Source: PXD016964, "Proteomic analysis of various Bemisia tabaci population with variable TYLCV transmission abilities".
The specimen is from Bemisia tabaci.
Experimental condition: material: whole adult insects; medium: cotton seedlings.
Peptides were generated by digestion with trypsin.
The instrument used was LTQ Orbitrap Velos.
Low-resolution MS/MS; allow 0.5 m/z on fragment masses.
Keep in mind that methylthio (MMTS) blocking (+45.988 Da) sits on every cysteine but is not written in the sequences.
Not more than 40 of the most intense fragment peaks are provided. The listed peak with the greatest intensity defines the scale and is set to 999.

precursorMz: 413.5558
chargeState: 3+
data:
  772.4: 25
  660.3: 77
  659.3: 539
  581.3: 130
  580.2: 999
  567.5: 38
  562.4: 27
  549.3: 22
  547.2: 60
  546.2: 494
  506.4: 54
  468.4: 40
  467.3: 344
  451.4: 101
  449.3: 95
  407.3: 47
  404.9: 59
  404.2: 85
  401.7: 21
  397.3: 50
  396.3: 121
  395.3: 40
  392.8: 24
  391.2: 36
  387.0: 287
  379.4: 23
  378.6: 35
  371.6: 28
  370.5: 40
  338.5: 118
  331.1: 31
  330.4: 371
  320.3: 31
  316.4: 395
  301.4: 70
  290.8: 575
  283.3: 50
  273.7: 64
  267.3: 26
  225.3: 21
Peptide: RYEPILEYR
Match confidence: very strong, 99%
Chemical formula: C57H87N15O16
Mass error: +0.0 ppm
Observed mass: 1237.646 Da
Order not fixed by the main ion series: R1-E3, E7-R9
Peak identities: 273.7 [b4++], 290.8 [y4++], 330.4 [b5++], 338.5 [y5-H2O++ or y2], 387.0 [b6++ or y6-H2O++], 449.3 [b3], 451.4 [b7++ or y7-H2O++], 467.3 [y3], 468.4 [y3 iso1], 546.2 [b4], 547.2 [b4 iso1], 580.2 [y4], 581.3 [y4 iso1], 659.3 [b5], 660.3 [b5 iso1]